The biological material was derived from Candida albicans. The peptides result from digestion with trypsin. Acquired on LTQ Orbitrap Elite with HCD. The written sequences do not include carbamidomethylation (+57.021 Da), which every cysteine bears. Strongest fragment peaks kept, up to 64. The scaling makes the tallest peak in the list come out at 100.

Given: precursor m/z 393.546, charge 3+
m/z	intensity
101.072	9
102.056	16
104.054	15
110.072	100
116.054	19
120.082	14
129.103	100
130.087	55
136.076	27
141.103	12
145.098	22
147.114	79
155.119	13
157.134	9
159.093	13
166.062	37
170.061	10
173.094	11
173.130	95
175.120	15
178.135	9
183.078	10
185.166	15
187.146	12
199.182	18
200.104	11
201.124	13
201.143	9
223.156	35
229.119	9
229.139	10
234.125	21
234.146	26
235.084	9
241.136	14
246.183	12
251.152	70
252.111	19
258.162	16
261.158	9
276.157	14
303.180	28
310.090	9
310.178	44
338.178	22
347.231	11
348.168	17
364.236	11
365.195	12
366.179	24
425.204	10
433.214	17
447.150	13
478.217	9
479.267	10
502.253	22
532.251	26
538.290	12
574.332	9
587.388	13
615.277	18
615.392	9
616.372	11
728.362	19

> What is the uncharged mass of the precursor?
With 1.00728 as the proton mass, (m/z − 1.00728) × 3 = 1177.616 Da.

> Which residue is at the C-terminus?
Lysine (K).

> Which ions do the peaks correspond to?
147.114 is y1, 276.157 is y2, 478.217 is y4, 615.277 is y5, 728.362 is y6, 433.214 is y7^2, 201.124 is b2, 129.103 is y1-H2O, 130.087 is y1-NH3, 173.094 is y3-H2O^2, 173.130 is a2, 364.236 is internal-LLH, 366.179 is internal-LHD, 102.056 is imm. E, 110.072 is imm. H

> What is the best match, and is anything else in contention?
SLLHLHDSEK
Confidence: almost certain

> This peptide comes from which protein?
Gcn1p (GCN1, A0A1D8PIR2), residues 338 to 347.